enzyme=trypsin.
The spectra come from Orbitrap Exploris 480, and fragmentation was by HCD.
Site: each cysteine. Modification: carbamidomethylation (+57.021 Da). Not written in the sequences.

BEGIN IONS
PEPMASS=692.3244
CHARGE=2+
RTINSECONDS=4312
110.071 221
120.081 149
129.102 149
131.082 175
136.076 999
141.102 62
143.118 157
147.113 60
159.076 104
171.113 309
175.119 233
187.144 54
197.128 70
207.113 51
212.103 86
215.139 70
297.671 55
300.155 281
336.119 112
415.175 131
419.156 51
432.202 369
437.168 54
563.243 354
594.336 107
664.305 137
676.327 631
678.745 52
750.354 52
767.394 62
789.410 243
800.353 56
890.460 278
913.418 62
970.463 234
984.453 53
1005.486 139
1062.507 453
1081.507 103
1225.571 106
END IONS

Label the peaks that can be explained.
175.119 (y1+ +R), 432.202 (y3+ +PC), 563.243 (y4+ +M), 676.327 (y5+ +I), 789.410 (y6+ +I), 890.460 (y7+ +T), 1005.486 (y8+ +D), 1062.507 (y9+ +G), 1225.571 (y10+ +Y), 159.076 (b2+ +SA), 415.175 (y3-NH3+), 131.082 (a2+), 187.144 (internal-TI-CO), 197.128 (internal-TI-H2O), 215.139 (internal-TI), 336.119 (internal-YGD), 437.168 (internal-YGDT), 136.076 (imm(Y))

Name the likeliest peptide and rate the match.
SAYGDTIIMPCR (confidence 0.99)

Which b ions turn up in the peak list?
b2.